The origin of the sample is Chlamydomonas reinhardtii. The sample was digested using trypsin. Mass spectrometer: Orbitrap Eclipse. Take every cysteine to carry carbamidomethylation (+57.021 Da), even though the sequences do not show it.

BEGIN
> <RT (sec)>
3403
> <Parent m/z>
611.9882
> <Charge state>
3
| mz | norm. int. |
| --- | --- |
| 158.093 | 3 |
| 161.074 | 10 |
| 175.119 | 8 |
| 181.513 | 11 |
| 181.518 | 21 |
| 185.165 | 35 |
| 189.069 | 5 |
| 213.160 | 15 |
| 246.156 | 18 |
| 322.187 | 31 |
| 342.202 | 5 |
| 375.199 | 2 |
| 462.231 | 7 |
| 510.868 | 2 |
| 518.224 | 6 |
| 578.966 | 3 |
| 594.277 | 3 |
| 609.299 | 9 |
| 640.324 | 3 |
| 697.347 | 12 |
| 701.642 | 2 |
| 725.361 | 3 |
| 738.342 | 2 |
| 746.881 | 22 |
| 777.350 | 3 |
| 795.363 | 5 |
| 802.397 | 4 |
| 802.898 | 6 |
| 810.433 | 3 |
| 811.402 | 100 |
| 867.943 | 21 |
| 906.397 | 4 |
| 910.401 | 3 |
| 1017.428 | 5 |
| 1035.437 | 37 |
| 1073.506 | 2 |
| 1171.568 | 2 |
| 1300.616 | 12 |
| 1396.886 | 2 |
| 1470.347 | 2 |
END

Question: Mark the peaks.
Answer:
- 175.12: y1
- 322.19: y2
- 640.32: y10²⁺
- 697.35: y11²⁺
- 746.88: y12²⁺
- 811.40: y13²⁺
- 867.94: y14²⁺
- 578.97: y14³⁺
- 213.16: b2
- 342.20: b3
- 158.09: y1-NH3
- 802.40: y13-H2O²⁺
- 185.17: a2
- 802.90: y13-H2O²⁺ M+1

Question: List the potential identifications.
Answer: VLEVNRPEAELFDFR (confidence 99%)